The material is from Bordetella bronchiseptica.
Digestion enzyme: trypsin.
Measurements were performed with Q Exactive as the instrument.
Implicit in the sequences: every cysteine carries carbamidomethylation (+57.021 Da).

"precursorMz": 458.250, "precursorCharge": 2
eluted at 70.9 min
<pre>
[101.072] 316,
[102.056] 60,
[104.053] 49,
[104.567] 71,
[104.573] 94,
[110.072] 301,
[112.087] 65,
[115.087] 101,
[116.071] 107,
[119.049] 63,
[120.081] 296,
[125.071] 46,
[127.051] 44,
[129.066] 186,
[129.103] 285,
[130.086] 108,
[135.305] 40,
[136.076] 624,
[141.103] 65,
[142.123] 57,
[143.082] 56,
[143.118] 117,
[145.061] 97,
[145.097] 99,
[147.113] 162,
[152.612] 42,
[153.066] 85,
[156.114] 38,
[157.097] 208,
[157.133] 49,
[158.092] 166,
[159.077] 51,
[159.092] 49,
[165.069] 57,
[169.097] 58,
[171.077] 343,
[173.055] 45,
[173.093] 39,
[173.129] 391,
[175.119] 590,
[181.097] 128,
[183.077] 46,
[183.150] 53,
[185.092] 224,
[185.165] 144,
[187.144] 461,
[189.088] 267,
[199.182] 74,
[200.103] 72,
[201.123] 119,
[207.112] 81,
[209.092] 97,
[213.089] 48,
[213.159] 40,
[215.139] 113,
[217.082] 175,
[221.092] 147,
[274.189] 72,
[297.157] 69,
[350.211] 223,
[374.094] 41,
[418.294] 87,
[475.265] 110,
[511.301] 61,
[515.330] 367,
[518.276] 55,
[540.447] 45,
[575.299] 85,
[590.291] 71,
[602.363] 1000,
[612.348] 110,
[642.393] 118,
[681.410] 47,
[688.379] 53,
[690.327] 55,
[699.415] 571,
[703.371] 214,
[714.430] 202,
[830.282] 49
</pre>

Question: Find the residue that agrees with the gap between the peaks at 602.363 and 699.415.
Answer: The gap amounts to 97.052; the matching residue is proline (P) at residue mass 97.053.

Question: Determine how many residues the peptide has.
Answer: Number of residues: 9.

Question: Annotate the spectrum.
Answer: 175.119 -> y1 +R | 515.330 -> y5 | 602.363 -> y6 +S | 699.415 -> y7 +P | 350.211 -> y7 2+ | 217.082 -> b2 +TD | 158.092 -> y1-NH3 | 681.410 -> y7-H2O | 189.088 -> a2 | 112.087 -> R-NH3 immonium

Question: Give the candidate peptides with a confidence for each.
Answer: TDPSGGIIR (fairly high, 95%)

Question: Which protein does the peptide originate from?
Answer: Molybdopterin oxidoreductase (L490_1927, A0ABR4RCN0), residues 768 to 776.

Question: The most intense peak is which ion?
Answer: The m/z 602.363 peak is y6, meaning the last 6 residues (SGGIIR), charge 1+.